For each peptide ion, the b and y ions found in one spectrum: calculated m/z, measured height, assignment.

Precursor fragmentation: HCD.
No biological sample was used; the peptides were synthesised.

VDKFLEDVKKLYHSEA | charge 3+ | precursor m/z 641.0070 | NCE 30
215.103: 0.340 b2
443.188: 0.230 y4
490.266: 0.180 b4
537.795: 0.890 b9²⁺
595.314: 0.150 y10²⁺
603.350: 0.150 b5
606.252: 0.140 y5
659.836: 0.210 y11²⁺
716.378: 0.480 y12²⁺
719.336: 0.220 y6
732.393: 0.190 b6
789.912: 1.000 y13²⁺
808.446: 0.210 b13²⁺
847.420: 0.940 b7
853.959: 0.480 y14²⁺
911.473: 0.520 y15²⁺

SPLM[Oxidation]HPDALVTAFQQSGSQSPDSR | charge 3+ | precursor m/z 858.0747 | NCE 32
175.119: 0.130 y1
185.092: 0.080 b2
262.151: 0.690 y2
298.176: 0.030 b3
377.178: 0.040 y3
433.197: 0.130 b8²⁺
474.231: 0.420 y4
489.739: 0.240 b9²⁺
539.273: 0.150 b10²⁺
561.263: 0.460 y5
582.270: 0.160 b5
589.797: 0.190 b11²⁺
625.316: 0.100 b12²⁺
689.321: 0.180 y6
698.850: 0.050 b13²⁺
762.879: 0.050 b14²⁺
776.353: 0.230 y7
794.350: 0.050 b7
826.909: 0.040 b15²⁺
833.375: 0.620 y8
865.387: 0.170 b8
920.407: 1.000 y9
942.451: 0.030 b18²⁺
947.451: 0.030 y18²⁺
978.471: 0.360 b9
1048.465: 0.580 y10
1077.540: 0.270 b10
1176.524: 0.240 y11
1178.587: 0.120 b11
1249.625: 0.250 b12
1323.592: 0.160 y12
1394.630: 0.050 y13
1396.693: 0.150 b13
1524.752: 0.040 b14

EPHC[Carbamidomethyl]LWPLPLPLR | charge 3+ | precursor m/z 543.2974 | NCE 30
175.119: 0.030 y1
227.103: 0.020 b2
298.200: 0.090 y5²⁺
385.256: 0.150 y3
412.181: 0.050 b6²⁺
460.708: 0.120 b7²⁺
498.340: 0.030 y4
595.393: 1.000 y5
637.276: 0.040 b5
708.477: 0.030 y6
805.529: 0.130 y7
823.356: 0.150 b6
1033.492: 0.020 b8

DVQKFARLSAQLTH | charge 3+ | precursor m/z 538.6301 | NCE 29
156.077: 1.000 y1
215.103: 0.260 b2
257.124: 0.230 y2
343.161: 0.120 b3
370.208: 0.040 y3
423.235: 0.060 b7²⁺
463.264: 0.030 y8²⁺
471.256: 0.020 b4
479.777: 0.020 b8²⁺
498.267: 0.030 y4
498.783: 0.140 y9²⁺
523.293: 0.070 b9²⁺
558.812: 0.040 b10²⁺
569.304: 0.040 y5
572.317: 0.550 y10²⁺
618.325: 0.030 b5
622.841: 0.200 b11²⁺
636.365: 0.630 y11²⁺
656.336: 0.030 y6
679.383: 0.130 b12²⁺
700.394: 0.500 y12²⁺
729.907: 0.120 b13²⁺
769.420: 0.020 y7
1143.627: 0.040 y10

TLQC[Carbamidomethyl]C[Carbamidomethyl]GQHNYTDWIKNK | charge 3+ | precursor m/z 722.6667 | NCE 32
147.113: 0.545 y1
215.139: 0.727 b2
261.156: 1.000 y2
343.198: 0.182 b3
389.251: 0.773 y3
502.335: 0.227 y4
659.831: 0.182 y10²⁺
688.414: 0.455 y5
752.371: 0.136 y12²⁺
803.441: 0.182 y6
832.386: 0.273 y13²⁺
912.401: 0.864 y14²⁺
976.431: 0.455 y15²⁺
1032.973: 0.091 y16²⁺
1067.552: 0.182 y8
1181.595: 0.318 y9
1318.654: 0.136 y10

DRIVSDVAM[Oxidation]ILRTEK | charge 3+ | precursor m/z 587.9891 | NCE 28
272.135: 0.050 b2
276.155: 0.030 y2
323.698: 0.060 y5²⁺
343.677: 0.070 b6²⁺
377.203: 0.080 y3
380.240: 0.110 y6²⁺
385.219: 0.030 b3
393.211: 0.180 b7²⁺
428.730: 0.230 b8²⁺
453.758: 0.270 y7²⁺
484.288: 0.090 b4
489.276: 0.400 y8²⁺
502.247: 0.240 b9²⁺
533.304: 0.200 y4
538.810: 0.540 y9²⁺
558.790: 0.020 b10²⁺
571.320: 0.070 b5
596.324: 0.040 y10²⁺
639.840: 0.060 y11²⁺
646.388: 0.480 y5
686.347: 1.000 b6
689.374: 0.060 y12²⁺
693.382: 0.130 b12²⁺
743.906: 0.090 b13²⁺
745.916: 0.080 y13²⁺
759.472: 0.360 y6
785.415: 0.590 b7
808.427: 0.590 b14²⁺
856.452: 0.390 b8
906.508: 0.260 y7
977.545: 0.100 y8
1003.488: 0.160 b9

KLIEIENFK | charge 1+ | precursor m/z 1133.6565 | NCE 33
147.113: 0.100 y1
242.186: 0.140 b2
294.181: 0.280 y2
355.270: 0.340 b3
408.224: 0.500 y3
484.313: 0.700 b4
537.267: 0.730 y4
597.397: 0.810 b5
650.351: 1.000 y5
726.440: 0.820 b6
779.393: 0.540 y6
840.483: 0.480 b7
892.477: 0.340 y7
987.551: 0.610 b8
1005.562: 0.340 y8

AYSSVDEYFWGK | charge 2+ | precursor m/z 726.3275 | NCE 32
147.113: 0.110 y1
204.134: 0.560 y2
235.108: 0.840 b2
322.140: 0.200 b3
390.214: 1.000 y3
508.240: 0.010 b5
537.282: 0.630 y4
700.345: 0.370 y5
752.310: 0.030 b7
829.388: 0.310 y6
944.415: 0.930 y7
1043.483: 0.330 y8
1130.515: 0.390 y9
1217.547: 0.840 y10

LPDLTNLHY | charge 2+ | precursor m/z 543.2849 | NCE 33
182.081: 0.140 y1
211.144: 0.060 b2
319.140: 0.410 y2
326.171: 0.160 b3
432.224: 0.050 y3
439.255: 0.020 b4
452.748: 0.030 b8²⁺
486.743: 1.000 y8²⁺
546.267: 0.090 y4
647.315: 0.270 y5
654.346: 0.140 b6
760.399: 0.230 y6
767.430: 0.050 b7
875.426: 0.580 y7
972.479: 0.250 y8

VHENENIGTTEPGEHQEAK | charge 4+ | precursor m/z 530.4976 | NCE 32
147.113: 0.120 y1
218.150: 0.180 y2
237.135: 0.210 b2
299.147: 0.010 y8³⁺
305.135: 0.060 b5²⁺
306.659: 0.030 y5²⁺
347.193: 0.020 y3
362.156: 0.130 b6²⁺
366.177: 0.110 b3
399.691: 0.020 y7²⁺
418.698: 0.040 b7²⁺
448.217: 1.000 y8²⁺
475.251: 0.080 y4
480.220: 0.190 b4
497.733: 0.030 b9²⁺
504.243: 0.150 y14³⁺
512.738: 0.070 y9²⁺
563.262: 0.110 y10²⁺
609.263: 0.330 b5
612.310: 0.120 y5
613.786: 0.090 y11²⁺
642.297: 0.300 y12²⁺
698.839: 0.010 y13²⁺
723.306: 0.990 b6
741.353: 0.040 y6
798.374: 0.120 y7
820.382: 0.020 y15²⁺
836.390: 0.060 b7
877.403: 0.070 y16²⁺
893.411: 0.030 b8
895.427: 0.930 y8
1024.469: 0.060 y9
1125.517: 0.030 y10

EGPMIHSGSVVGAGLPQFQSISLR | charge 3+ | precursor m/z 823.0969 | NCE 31
175.119: 0.070 y1
187.071: 0.010 b2
288.203: 0.010 y2
375.235: 0.060 y3
415.165: 0.010 b4
488.319: 0.030 y4
498.234: 0.020 b10²⁺
538.298: 0.310 y9²⁺
547.769: 0.020 b11²⁺
575.351: 0.090 y5
576.279: 0.040 b12²⁺
611.798: 0.010 b13²⁺
640.309: 0.030 b14²⁺
665.308: 0.040 b6
703.410: 0.110 y6
745.377: 0.020 b16²⁺
752.340: 0.030 b7
809.361: 0.030 b8
850.478: 0.230 y7
896.393: 0.050 b9
978.537: 0.090 y8
995.461: 0.100 b10
1075.589: 1.000 y9
1094.530: 0.060 b11
1151.551: 0.040 b12
1188.674: 0.010 y10
1222.589: 0.020 b13
1245.695: 0.060 y11
1279.610: 0.140 b14
1316.732: 0.010 y12
1373.754: 0.030 y13
1392.694: 0.080 b15

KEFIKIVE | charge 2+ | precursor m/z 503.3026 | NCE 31
148.060: 0.619 y1
247.129: 1.000 y2
258.145: 0.238 b2
360.213: 0.048 y3
380.242: 0.214 b6²⁺
405.213: 0.143 b3
429.776: 0.333 b7²⁺
488.308: 0.572 y4
518.297: 0.643 b4
601.392: 0.429 y5
646.392: 0.667 b5
748.460: 0.429 y6
759.476: 0.500 b6
858.545: 0.143 b7
877.503: 0.405 y7

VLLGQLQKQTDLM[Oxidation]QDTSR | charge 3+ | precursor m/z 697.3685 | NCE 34
175.119: 0.110 y1
213.160: 1.000 b2
262.151: 0.090 y2
326.244: 0.060 b3
363.199: 0.440 y3
377.163: 0.050 y6²⁺
383.265: 0.030 b4
433.705: 0.020 y7²⁺
478.226: 0.220 y4
511.324: 0.050 b5
555.338: 0.030 b10²⁺
606.284: 0.430 y5
612.851: 0.020 b11²⁺
624.408: 0.040 b6
669.393: 0.020 b12²⁺
669.820: 0.130 y11²⁺
733.849: 0.060 y12²⁺
752.466: 0.020 b7
753.320: 0.270 y6
790.391: 0.100 y13²⁺
854.420: 0.020 y14²⁺
866.404: 0.220 y7
882.931: 0.280 y15²⁺
939.473: 0.270 y16²⁺
981.431: 0.140 y8
996.015: 0.050 y17²⁺
1008.620: 0.020 b9
1082.478: 0.240 y9
1210.537: 0.190 y10
1224.695: 0.030 b11
1338.632: 0.110 y11
1466.690: 0.040 y12

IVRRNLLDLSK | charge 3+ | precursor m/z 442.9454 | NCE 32
147.113: 0.090 y1
234.145: 0.070 y2
263.185: 0.020 b4²⁺
320.206: 0.020 b5²⁺
347.229: 0.040 y3
376.748: 0.020 b6²⁺
433.290: 0.020 b7²⁺
462.256: 0.020 y4
490.804: 1.000 b8²⁺
547.346: 0.120 b9²⁺
575.340: 0.010 y5
590.862: 0.140 b10²⁺